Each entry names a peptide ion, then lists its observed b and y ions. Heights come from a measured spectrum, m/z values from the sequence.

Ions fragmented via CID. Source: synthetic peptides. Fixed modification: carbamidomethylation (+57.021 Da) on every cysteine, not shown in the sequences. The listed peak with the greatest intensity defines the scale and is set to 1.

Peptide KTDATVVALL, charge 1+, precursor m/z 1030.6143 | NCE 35
416.214 | 0.010 b4 / 517.262 | 0.020 b5 / 616.330 | 0.110 b6 / 715.398 | 0.260 b7 / 786.436 | 0.350 b8 / 899.520 | 1.000 b9

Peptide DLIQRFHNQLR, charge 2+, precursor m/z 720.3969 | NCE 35
229.118 | 0.010 b2 / 288.203 | 0.010 y2 / 407.720 | 0.010 y6^2 / 416.262 | 0.020 y3 / 512.770 | 0.050 b8^2 / 530.305 | 0.040 y4 / 576.799 | 0.060 b9^2 / 606.341 | 0.030 y9^2 / 626.362 | 0.040 b5 / 633.341 | 0.040 b10^2
662.883 | 1.000 y10^2 / 667.363 | 0.100 y5 / 773.430 | 0.020 b6 / 814.432 | 0.080 y6 / 910.489 | 0.050 b7 / 1024.532 | 0.020 b8 / 1152.591 | 0.020 b9 / 1265.675 | 0.050 b10

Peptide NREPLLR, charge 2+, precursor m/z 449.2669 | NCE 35
175.119 | 0.480 y1 / 249.127 | 0.010 b4^2 / 249.674 | 0.010 y4^2 / 271.151 | 0.240 b2 / 288.203 | 0.080 y2 / 305.669 | 0.010 b5^2 / 362.211 | 0.030 b6^2 / 392.245 | 0.040 y6^2 / 400.194 | 0.520 b3 / 401.287 | 0.120 y3
497.247 | 0.070 b4 / 498.340 | 1.000 y4 / 610.331 | 0.450 b5 / 627.382 | 0.220 y5 / 723.415 | 0.560 b6

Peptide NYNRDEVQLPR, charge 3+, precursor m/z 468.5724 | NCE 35
175.119 | 0.020 y1 / 257.161 | 0.070 y4^2 / 272.172 | 0.140 y2 / 278.114 | 0.100 b2 / 306.695 | 0.070 y5^2 / 332.146 | 0.020 b5^2 / 385.256 | 0.300 y3 / 396.667 | 0.090 b6^2 / 428.730 | 0.030 y7^2 / 446.201 | 0.250 b7^2
506.780 | 0.050 y8^2 / 510.231 | 0.130 b8^2 / 513.314 | 0.640 y4 / 563.802 | 1.000 y9^2 / 566.773 | 0.090 b9^2 / 612.383 | 0.060 y5 / 645.333 | 0.080 y10^2 / 663.284 | 0.010 b5 / 792.327 | 0.130 b6 / 891.396 | 0.060 b7

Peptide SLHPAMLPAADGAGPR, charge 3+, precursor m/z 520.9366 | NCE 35
272.172 | 0.020 y2 / 322.162 | 0.020 y7^2 / 329.193 | 0.210 y3 / 338.182 | 0.010 b3 / 375.702 | 0.160 b7^2 / 400.230 | 0.060 y4 / 406.206 | 1.000 y9^2 / 424.228 | 0.130 b8^2 / 457.252 | 0.160 y5 / 459.747 | 0.210 b9^2
462.749 | 0.050 y10^2 / 495.265 | 0.400 b10^2 / 552.779 | 0.200 b11^2 / 572.279 | 0.220 y6 / 581.290 | 0.140 b12^2 / 612.314 | 0.010 y13^2 / 616.808 | 0.410 b13^2 / 637.313 | 0.070 b6 / 643.316 | 0.120 y7 / 645.319 | 0.060 b14^2
680.843 | 0.010 y14^2 / 714.353 | 0.050 y8 / 750.397 | 0.530 b7 / 811.406 | 0.120 y9 / 918.487 | 0.040 b9

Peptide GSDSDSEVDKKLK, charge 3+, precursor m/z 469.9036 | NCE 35
145.061 | 0.064 b2 / 258.697 | 0.021 y4^2 / 260.197 | 0.064 y2 / 347.120 | 0.032 b4 / 365.745 | 0.032 y6^2 / 462.147 | 0.021 b5 / 473.782 | 0.021 y8^2 / 516.387 | 0.021 y4 / 531.295 | 0.128 y9^2 / 549.179 | 0.021 b6
574.812 | 0.362 y10^2 / 631.414 | 0.053 y5 / 632.325 | 1.000 y11^2

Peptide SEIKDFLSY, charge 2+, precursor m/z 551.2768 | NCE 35
182.081 | 0.425 y1 / 217.082 | 0.370 b2 / 269.113 | 0.658 y2 / 330.166 | 0.164 b3 / 382.197 | 0.096 y3 / 386.697 | 0.014 y6^2 / 417.224 | 0.110 b7^2 / 443.239 | 0.068 y7^2 / 458.261 | 0.068 b4 / 460.740 | 0.397 b8^2
507.761 | 0.082 y8^2 / 529.266 | 0.329 y4 / 573.288 | 0.041 b5 / 644.293 | 0.055 y5 / 720.356 | 0.123 b6 / 772.388 | 0.466 y6 / 833.440 | 0.959 b7 / 885.472 | 0.808 y7 / 920.472 | 1.000 b8

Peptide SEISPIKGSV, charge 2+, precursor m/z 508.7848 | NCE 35
205.118 | 0.020 y2 / 217.082 | 0.560 b2 / 262.140 | 0.030 y3 / 300.689 | 0.080 y6^2 / 330.166 | 0.350 b3 / 390.235 | 0.080 y4 / 400.747 | 0.270 y8^2 / 417.198 | 0.370 b4 / 450.245 | 0.090 b9^2 / 465.269 | 0.010 y9^2
503.319 | 0.010 y5 / 600.372 | 0.730 y6 / 627.335 | 0.060 b6 / 687.404 | 1.000 y7 / 755.430 | 0.080 b7 / 800.488 | 0.690 y8 / 812.451 | 0.030 b8 / 899.483 | 0.180 b9

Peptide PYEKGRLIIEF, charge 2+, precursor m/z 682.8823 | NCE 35
261.123 | 0.090 b2 / 295.129 | 0.020 y2 / 390.166 | 0.120 b3 / 408.213 | 0.040 y3 / 422.737 | 0.030 b7^2 / 479.279 | 0.160 b8^2 / 488.303 | 0.020 y8^2 / 518.261 | 0.100 b4 / 521.297 | 0.120 y4 / 535.821 | 0.480 b9^2
552.824 | 0.060 y9^2 / 575.282 | 0.020 b5 / 600.343 | 1.000 b10^2 / 634.381 | 0.120 y5 / 731.383 | 0.040 b6 / 790.482 | 0.020 y6 / 844.468 | 0.050 b7 / 847.504 | 0.220 y7 / 957.552 | 0.240 b8 / 975.599 | 0.140 y8
1070.636 | 0.180 b9 / 1104.641 | 0.140 y9 / 1199.678 | 0.040 b10 / 1267.704 | 0.010 y10

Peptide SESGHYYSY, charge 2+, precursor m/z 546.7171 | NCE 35
182.081 | 0.440 y1 / 217.082 | 0.220 b2 / 269.113 | 0.500 y2 / 304.114 | 0.020 b3 / 395.164 | 0.020 y6^2 / 412.664 | 0.020 b7^2 / 432.177 | 0.060 y3 / 438.680 | 0.080 y7^2 / 456.180 | 0.140 b8^2 / 498.194 | 0.070 b5
503.201 | 0.030 y8^2 / 595.240 | 0.040 y4 / 661.258 | 0.090 b6 / 732.299 | 0.010 y5 / 789.320 | 0.060 y6 / 824.321 | 0.820 b7 / 876.352 | 0.650 y7 / 911.353 | 1.000 b8

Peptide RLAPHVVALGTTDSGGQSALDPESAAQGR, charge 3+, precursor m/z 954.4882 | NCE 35
288.174 | 0.010 b5^2 / 337.708 | 0.030 b6^2 / 341.230 | 0.030 b3 / 360.199 | 0.040 y3 / 387.243 | 0.040 b7^2 / 422.761 | 0.080 b8^2 / 431.236 | 0.040 y4 / 438.282 | 0.010 b4 / 465.717 | 0.020 y9^2 / 479.303 | 0.030 b9^2
502.273 | 0.040 y5 / 507.814 | 0.050 b10^2 / 522.259 | 0.010 y10^2 / 558.338 | 0.020 b11^2 / 575.341 | 0.030 b5 / 589.305 | 0.070 y6 / 665.323 | 0.010 y13^2 / 666.375 | 0.120 b13^2 / 674.410 | 0.120 b6 / 709.891 | 0.050 b14^2
722.345 | 0.010 y15^2 / 738.402 | 0.060 b15^2 / 765.861 | 0.020 y16^2 / 766.913 | 0.070 b16^2 / 773.478 | 0.150 b7 / 815.401 | 0.730 y8 / 823.374 | 0.030 y17^2 / 830.942 | 0.170 b17^2 / 844.515 | 0.100 b8 / 873.898 | 0.020 y18^2
874.458 | 0.210 b18^2 / 909.977 | 0.190 b19^2 / 924.422 | 0.040 y19^2 / 930.428 | 0.420 y9 / 957.599 | 0.040 b9 / 966.518 | 0.130 b20^2 / 1009.475 | 0.060 y21^2 / 1014.621 | 0.080 b10 / 1024.032 | 1.000 b21^2 / 1043.512 | 0.190 y10
1044.993 | 0.160 y22^2 / 1072.558 | 0.040 b22^2 / 1094.527 | 0.020 y23^2 / 1114.549 | 0.120 y11 / 1115.668 | 0.090 b11 / 1137.080 | 0.040 b23^2 / 1144.062 | 0.010 y24^2 / 1180.596 | 0.050 b24^2 / 1201.581 | 0.140 y12 / 1212.591 | 0.030 y25^2
1216.716 | 0.090 b12 / 1251.633 | 0.090 b26^2 / 1261.118 | 0.040 y26^2 / 1296.636 | 0.040 y27^2 / 1315.662 | 0.120 b27^2 / 1329.639 | 0.010 y13 / 1331.743 | 0.040 b13 / 1344.173 | 0.040 b28^2 / 1353.178 | 0.010 y28^2 / 1386.661 | 0.040 y14
1418.775 | 0.020 b14 / 1443.682 | 0.030 y15 / 1475.797 | 0.040 b15 / 1530.714 | 0.040 y16 / 1532.818 | 0.020 b16 / 1904.858 | 0.010 y20

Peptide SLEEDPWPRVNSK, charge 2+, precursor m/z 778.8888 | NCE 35
330.166 | 0.050 b3 / 348.188 | 0.010 y3 / 443.748 | 0.010 y7^2 / 459.209 | 0.030 b4 / 492.275 | 0.240 y8^2 / 549.788 | 0.040 y9^2 / 574.235 | 0.170 b5 / 603.357 | 0.030 y5 / 605.299 | 0.020 b10^2 / 614.309 | 0.080 y10^2
671.288 | 0.010 b6 / 678.831 | 0.120 y11^2 / 700.410 | 0.300 y6 / 705.836 | 0.020 b12^2 / 735.373 | 0.020 y12^2 / 857.368 | 0.090 b7 / 886.489 | 0.040 y7 / 954.420 | 0.010 b8 / 983.542 | 1.000 y8 / 1098.569 | 0.090 y9
1110.521 | 0.020 b9 / 1209.590 | 0.060 b10 / 1227.612 | 0.030 y10 / 1323.633 | 0.040 b11 / 1356.654 | 0.020 y11 / 1410.665 | 0.020 b12